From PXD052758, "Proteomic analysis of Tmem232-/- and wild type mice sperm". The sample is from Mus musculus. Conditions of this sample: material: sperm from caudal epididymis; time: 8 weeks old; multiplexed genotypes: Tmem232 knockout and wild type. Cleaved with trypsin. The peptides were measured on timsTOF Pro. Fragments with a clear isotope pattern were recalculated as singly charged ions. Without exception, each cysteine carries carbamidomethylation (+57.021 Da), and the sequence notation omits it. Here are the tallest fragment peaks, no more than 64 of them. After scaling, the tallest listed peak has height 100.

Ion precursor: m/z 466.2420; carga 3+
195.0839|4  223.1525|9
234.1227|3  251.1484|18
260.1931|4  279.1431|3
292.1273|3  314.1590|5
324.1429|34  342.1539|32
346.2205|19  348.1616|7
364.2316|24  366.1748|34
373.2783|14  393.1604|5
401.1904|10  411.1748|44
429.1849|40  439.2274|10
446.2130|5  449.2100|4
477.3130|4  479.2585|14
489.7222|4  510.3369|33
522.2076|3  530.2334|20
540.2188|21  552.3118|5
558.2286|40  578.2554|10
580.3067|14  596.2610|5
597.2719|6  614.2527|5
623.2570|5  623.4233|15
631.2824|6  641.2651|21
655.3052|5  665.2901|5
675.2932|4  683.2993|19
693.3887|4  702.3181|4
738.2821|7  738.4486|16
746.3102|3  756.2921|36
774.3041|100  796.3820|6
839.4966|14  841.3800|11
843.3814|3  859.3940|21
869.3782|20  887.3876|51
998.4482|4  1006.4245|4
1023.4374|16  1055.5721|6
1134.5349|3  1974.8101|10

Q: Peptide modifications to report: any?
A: Nope.

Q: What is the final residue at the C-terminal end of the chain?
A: Lysine (K)

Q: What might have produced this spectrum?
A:
  HGFSETDIHILK (confidence 99%)

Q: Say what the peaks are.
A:
b7	774.30
b8	887.39
b4-H2O	411.17
b4	429.18
b5	558.23
b7-H2O	756.29
internal DIH	366.17
b3-H2O	324.14
y4	510.34
b3	342.15
internal IHI	364.23
a8	859.39
b5-H2O	540.22
b6-H2O	641.27
b8-H2O	869.38
a5	530.23
internal IH	251.15
y6	738.45
y5	623.42
y7	839.50
internal DIHI	479.26
y3	373.28
a4	401.19
internal IH-CO	223.15
y9	1055.57
a3	314.16
internal IHIL	477.31
b2	195.08
y2	260.19
b9-H2O	1006.42
internal GFS	292.13
a7	746.31